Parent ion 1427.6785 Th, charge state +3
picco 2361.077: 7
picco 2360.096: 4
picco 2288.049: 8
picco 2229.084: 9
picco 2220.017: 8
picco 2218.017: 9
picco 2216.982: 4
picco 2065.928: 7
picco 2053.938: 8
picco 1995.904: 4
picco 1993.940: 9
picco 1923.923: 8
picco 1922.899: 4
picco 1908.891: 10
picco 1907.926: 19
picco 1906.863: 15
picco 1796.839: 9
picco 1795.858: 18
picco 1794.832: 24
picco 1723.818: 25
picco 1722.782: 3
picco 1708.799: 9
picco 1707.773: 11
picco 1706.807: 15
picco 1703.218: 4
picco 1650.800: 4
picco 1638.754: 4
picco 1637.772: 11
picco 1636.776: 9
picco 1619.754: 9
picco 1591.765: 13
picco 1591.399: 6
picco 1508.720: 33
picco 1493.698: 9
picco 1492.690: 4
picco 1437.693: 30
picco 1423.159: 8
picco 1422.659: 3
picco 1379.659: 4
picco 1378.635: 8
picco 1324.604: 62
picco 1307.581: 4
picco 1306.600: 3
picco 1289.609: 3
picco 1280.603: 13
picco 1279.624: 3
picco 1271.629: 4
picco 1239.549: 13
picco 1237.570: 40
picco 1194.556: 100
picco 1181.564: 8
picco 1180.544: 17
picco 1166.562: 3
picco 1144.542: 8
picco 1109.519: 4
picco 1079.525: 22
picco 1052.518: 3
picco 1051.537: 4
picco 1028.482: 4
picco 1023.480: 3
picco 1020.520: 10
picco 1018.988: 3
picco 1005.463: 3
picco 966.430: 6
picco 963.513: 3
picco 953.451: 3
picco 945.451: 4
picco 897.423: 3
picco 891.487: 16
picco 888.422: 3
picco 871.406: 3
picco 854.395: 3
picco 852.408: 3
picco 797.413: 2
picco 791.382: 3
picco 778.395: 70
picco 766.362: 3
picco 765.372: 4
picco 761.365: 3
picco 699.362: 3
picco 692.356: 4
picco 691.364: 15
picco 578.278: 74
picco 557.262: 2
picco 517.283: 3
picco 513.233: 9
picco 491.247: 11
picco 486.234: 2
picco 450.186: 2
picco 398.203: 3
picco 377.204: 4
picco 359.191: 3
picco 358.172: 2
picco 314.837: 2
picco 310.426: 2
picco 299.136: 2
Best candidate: AC(cam)TYIRSNLDPSNVDSLFYAAQASQALSGC(cam)EISISNETK
Match probability: 99%
Modified residues: carbamidomethylation on C2 and carbamidomethylation on C30 | Monoisotopic mass: 4280.0002 Da | Precursor error: +3.2 ppm | Intensity explained: 76% | Cleavages seen: 29 of 38 | Order taken from the database: A1-R6, P11-S12, Y19-A20, E37-K39
Identified fragments:
- 1194.556: b10
- 578.278: y5
- 778.395: y7
- 1324.604: y12
- 1237.570: y11
- 1508.720: y14
- 1437.693: y13
- 1723.818: y16
- 1794.832: y17
- 1079.525: b9
- 1795.858: b33²⁺
- 1180.544: y10
- 891.487: y8
- 1906.863: b17
- 1706.807: b15
- 691.364: y6
- 1591.765: b14
- 1637.772: y15 13C
- 491.247: y4
- 1020.520: y9
- 1636.776: y15
- 513.233: int PSNVD
- 1619.754: y15-NH3
- 1993.940: y19
- 1423.159: b26²⁺ 13C
- 2053.938: b18
- 2288.049: b20
- 1144.542: b20²⁺
- 1378.635: b12
- 966.430: b8
- 765.372: b6
- 1051.537: a9
- 1307.581: y12-NH3
- 1492.690: b13
- 377.204: y3
- 945.451: b17-NH3²⁺
- 1922.899: y18
- 359.191: y3-H2O
- 888.422: b16-H2O²⁺
- 1306.600: y12-H2O
- 1279.624: b23²⁺
- 1422.659: b26²⁺
- 398.203: int PSNV
- 1018.988: b18-NH3²⁺
- 1166.562: a10
- 897.423: b16²⁺
- 953.451: y18-NH3²⁺
- 852.408: b7
- 761.365: y7-NH3
- 358.172: int AQAS
- 299.136: int PSN

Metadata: The sample comes from Homo sapiens. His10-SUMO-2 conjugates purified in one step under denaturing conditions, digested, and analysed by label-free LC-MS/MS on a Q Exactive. The sample: strain: U2OS; treatment: hydroxyurea; time: 2 h; extract: His10-SUMO-2 conjugate purification (denaturing). The sample was digested using trypsin. Dissociation method: HCD.